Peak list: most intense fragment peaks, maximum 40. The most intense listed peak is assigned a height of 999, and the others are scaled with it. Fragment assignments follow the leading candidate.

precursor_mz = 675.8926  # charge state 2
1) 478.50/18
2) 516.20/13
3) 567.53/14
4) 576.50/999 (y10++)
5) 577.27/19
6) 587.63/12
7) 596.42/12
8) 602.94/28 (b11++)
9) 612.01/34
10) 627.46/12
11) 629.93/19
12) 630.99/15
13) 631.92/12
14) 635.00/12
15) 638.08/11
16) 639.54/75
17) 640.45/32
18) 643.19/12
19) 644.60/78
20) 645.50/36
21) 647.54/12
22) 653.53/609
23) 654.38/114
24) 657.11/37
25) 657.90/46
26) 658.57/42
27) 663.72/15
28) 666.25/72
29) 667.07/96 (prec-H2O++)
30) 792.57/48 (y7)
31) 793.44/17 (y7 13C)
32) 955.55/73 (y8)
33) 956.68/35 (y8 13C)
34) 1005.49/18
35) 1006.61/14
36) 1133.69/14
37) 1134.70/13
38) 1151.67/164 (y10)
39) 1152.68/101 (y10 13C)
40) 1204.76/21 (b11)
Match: AKPVYGAKEFLK
Probability correct: 0.90
Mods: none
Molecular formula: C65H103N15O16
Mass error: -0.1 ppm
Backbone bonds with an ion: 4 of 11
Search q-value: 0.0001
Precursor neutral mass: 1349.771 Da
Order taken from the database: A1-K2, P3-V4, G6-L11

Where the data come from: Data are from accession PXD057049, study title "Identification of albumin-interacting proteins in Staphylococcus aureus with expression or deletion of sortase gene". The sample material stems from Staphylococcus aureus. Sample details: genotype: wild type; treatment: albumin bait; extract: albumin pull-down. The protein sample was treated with trypsin for digestion. Fragment spectra were generated by CID and measured on LTQ Orbitrap Elite. Low-resolution MS/MS; allow 0.5 m/z on fragment masses.